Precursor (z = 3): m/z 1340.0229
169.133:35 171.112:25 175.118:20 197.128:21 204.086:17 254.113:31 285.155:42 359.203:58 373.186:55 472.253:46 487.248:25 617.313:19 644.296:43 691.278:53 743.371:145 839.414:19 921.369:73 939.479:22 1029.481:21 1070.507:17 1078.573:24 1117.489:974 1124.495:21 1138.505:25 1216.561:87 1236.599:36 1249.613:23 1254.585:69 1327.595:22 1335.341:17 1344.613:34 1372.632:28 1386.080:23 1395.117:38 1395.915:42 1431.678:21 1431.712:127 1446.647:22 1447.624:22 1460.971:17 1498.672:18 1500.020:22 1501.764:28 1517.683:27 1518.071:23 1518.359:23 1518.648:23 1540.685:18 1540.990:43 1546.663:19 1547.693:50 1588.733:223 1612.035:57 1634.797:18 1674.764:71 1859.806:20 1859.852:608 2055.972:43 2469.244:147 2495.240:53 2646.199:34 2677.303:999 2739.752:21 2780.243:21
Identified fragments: none made
Sequence: unknown

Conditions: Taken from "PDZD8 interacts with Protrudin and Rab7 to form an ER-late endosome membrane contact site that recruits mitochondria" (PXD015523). Species: Homo sapiens. Conditions of this sample: strain: HCT116; material: cells; treatment: DSP crosslinking; extract: immunoprecipitation, on-bead tryptic digest. Proteins were subjected to digestion with trypsin. What were the spectra measured on? Q Exactive Plus. The peak lists were processed by MaxQuant, which moves fragments of known charge to their 1+ m/z.